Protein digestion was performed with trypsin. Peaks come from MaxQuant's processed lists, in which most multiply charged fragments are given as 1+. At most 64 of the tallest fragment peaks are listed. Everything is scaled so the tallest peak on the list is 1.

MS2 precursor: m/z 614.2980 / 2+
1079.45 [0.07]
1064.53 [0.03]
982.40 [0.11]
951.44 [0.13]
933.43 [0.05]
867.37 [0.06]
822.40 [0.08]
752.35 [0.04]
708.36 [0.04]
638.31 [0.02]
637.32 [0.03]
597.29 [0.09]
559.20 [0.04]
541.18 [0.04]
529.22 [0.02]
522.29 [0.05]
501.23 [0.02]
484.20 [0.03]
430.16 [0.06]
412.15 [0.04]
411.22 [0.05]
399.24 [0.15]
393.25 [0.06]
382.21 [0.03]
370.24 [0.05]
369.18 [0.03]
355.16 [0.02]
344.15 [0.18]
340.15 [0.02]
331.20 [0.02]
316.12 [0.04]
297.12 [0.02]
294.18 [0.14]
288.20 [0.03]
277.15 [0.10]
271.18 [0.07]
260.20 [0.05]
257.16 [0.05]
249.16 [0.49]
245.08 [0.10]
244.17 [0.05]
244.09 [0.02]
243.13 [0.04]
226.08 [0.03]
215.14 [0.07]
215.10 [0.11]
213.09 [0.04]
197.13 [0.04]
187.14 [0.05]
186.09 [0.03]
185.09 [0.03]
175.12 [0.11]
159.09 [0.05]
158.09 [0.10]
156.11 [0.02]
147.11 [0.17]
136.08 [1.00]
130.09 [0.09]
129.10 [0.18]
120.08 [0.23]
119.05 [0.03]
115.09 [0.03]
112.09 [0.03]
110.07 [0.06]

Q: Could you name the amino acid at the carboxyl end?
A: Residue: lysine (K).

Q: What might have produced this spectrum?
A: YLENADEVFK
Confidence in the match: firm, 99%

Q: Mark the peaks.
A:
120.08	imm F
129.10	y1-H2O
130.09	y1-NH3
136.08	imm Y
147.11	y1
158.09	int(NA-CO)
186.09	int(NA)
215.14	int(LE-CO)
226.08	int(EN-H2O)
243.13	int(LE)
244.09	int(EN)
245.08	int(DE)
249.16	a2
277.15	b2
294.18	y2
344.15	int(DEV)
393.25	y3
430.16	int(ENAD)
522.29	y4
637.32	y5
708.36	y6
822.40	y7
933.43	y8-H2O
951.44	y8
1064.53	y9

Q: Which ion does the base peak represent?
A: m/z 136.08 is imm Y: the immonium ion of tyrosine.

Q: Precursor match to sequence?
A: The expected m/z is 614.2982, making the error -0.4 ppm.

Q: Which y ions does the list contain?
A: y1, y2, y3, y4, y5, y6, y7, y8 and y9.

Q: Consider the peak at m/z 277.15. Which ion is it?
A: You are looking at b2 at m/z 277.15, which corresponds to the first 2 residues (YL), charge 1+.